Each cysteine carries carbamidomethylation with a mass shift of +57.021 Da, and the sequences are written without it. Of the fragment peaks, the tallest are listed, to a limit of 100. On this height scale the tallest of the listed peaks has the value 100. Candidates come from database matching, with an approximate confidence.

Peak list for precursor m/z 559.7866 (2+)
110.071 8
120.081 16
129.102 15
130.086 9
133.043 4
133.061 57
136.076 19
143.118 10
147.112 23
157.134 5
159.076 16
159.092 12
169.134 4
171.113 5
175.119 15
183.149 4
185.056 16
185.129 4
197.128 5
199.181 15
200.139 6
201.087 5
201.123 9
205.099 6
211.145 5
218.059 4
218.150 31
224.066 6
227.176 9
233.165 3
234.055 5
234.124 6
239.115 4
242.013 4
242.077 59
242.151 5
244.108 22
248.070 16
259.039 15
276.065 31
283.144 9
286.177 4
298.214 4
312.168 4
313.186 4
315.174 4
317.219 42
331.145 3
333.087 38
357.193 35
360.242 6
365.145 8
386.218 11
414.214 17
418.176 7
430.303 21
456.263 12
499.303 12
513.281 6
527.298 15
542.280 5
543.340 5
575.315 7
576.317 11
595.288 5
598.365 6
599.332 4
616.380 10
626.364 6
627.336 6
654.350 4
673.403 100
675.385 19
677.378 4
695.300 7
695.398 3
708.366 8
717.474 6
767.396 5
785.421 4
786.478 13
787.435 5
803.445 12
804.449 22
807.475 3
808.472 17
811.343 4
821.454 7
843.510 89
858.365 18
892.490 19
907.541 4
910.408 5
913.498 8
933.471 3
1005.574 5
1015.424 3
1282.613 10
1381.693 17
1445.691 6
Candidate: DCGIGWIVAK
Probability: 99%
Molecular formula: C50H79N13O14S; Theoretical neutral mass: 1117.5590 Da; Precursor error: -0.3 ppm; Cleavages seen: 8 of 9; From protein: Malate dehydrogenase (g.14850, A0A1B6EZH5); Residues: 104-113
What each peak is: 147.112 is y1; 218.150 is y2; 317.219 is y3; 430.303 is y4; 616.380 is y5; 673.403 is y6; 843.510 is y8; 276.065 is b2; 333.087 is b3; 129.102 is y1-H2O; 130.086 is y1-NH3; 200.139 is y2-H2O; 201.123 is y2-NH3; 248.070 is a2; 331.145 is int CGI; 357.193 is int IGW; 414.214 is int GIGW; 456.263 is int GWIV; 133.043 is immonium C(cam); 159.092 is immonium W

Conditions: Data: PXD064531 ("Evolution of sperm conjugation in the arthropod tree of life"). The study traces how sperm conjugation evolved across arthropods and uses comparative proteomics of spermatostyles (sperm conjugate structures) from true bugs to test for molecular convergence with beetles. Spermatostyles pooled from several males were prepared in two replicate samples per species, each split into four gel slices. Experimental condition: organism: Cuerna striata; material: spermatostyles (pooled from several males); extract: SDS-PAGE gel slice, in-gel tryptic digest; fraction: gel slice 3. The proteins had been digested by trypsin. Acquired on Orbitrap Fusion Lumos.